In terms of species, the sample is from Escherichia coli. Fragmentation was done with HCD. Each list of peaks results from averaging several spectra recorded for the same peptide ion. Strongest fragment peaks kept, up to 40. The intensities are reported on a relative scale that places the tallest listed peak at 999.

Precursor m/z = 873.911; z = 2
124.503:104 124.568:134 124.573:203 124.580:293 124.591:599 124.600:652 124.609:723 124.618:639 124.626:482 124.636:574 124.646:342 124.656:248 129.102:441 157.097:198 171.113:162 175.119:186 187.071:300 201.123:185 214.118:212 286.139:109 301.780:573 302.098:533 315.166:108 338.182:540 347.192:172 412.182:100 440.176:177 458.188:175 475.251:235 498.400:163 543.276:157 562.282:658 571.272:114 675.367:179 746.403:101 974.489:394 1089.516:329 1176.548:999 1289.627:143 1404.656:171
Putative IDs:
1. GVGEDISDGGNAISGAAT(+27.99)K (confidence 98%)
Monoisotopic mass: 1745.8068 Da | Backbone bonds with an ion: 12 of 18 | From protein: Entericidin B (ecnB, P0ADB7) | Protein positions: 27-45
Fragment ions: 129.102 = a2, 157.097 = b2, 214.118 = b3, 286.139 = internal-VGE, 302.098 = internal-GED, 347.192 = y3, 440.176 = b5-H2O, 458.188 = b5, 475.251 = y5, 543.276 = a6, 562.282 = y6, 571.272 = b6, 675.367 = y7, 746.403 = y8, 974.489 = y11, 1089.516 = y12, 1176.548 = y13, 1289.627 = y14, 1404.656 = y15